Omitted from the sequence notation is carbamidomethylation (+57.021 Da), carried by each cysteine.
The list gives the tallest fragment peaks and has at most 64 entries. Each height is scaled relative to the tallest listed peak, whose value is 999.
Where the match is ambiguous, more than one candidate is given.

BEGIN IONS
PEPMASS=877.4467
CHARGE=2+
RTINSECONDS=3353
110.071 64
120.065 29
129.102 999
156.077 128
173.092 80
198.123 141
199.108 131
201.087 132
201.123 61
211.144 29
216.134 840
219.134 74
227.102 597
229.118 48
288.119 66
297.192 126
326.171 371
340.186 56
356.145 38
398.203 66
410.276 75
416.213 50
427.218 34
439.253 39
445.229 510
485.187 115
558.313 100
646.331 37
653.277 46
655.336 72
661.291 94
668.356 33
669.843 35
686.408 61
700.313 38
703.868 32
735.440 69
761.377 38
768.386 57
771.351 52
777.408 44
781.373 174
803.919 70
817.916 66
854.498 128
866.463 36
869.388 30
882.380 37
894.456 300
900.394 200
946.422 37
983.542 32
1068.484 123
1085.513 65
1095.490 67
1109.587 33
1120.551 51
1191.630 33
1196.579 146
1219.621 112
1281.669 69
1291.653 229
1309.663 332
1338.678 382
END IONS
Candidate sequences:
#1 AESKPEEEPAKLPEVT [0.99]
Molecular formula: C76H124N18O29
Monoisotopic mass: 1752.8782 Da
Error: +0.4 ppm
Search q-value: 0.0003
Protein: Sodium/potassium/calcium exchanger 1 (SLC24A1, Q28139)
Location: 702-717
Organism: Bos taurus
Precursor neutral mass: 1752.879 Da
Cleavage: one end was not made by the enzyme
Order not shown by the fragments: A1-E2, P5-E7, P9-A10
Ions assigned: 120.065 [y1], 173.092 [a2], 201.087 [b2], 201.123 [y2-H2O], 219.134 [y2], 288.119 [b3], 297.192 [int. PAK], 326.171 [int. PEV], 340.186 [int. LPE], 356.145 [int. PEE], 398.203 [b4-H2O], 410.276 [int. PAKL], 416.213 [b4], 427.218 [y4-H2O], 439.253 [int. LPEV], 445.229 [y4], 485.187 [int. PEEE], 558.313 [y5], 646.331 [b12-H2O++], 653.277 [int. PEEEPA], 655.336 [b12++], 669.843 [y12++], 686.408 [y6], 703.868 [b13++], 768.386 [b14++], 771.351 [b7], 777.408 [y14++], 817.916 [b15++], 854.498 [y8], 882.380 [b8-H2O], 900.394 [b8], 983.542 [y9], 1068.484 [b10], 1196.579 [b11], 1281.669 [a12], 1291.653 [b12-H2O], 1309.663 [b12], 1338.678 [y12]

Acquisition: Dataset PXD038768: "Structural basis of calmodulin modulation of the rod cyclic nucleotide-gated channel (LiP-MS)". This sample is of Bos taurus origin. Conditions of this sample: material: rod outer segment membranes. The peptides come from proteins digested with trypsin. Precursors were fragmented using HCD; instrument: Orbitrap Exploris 480.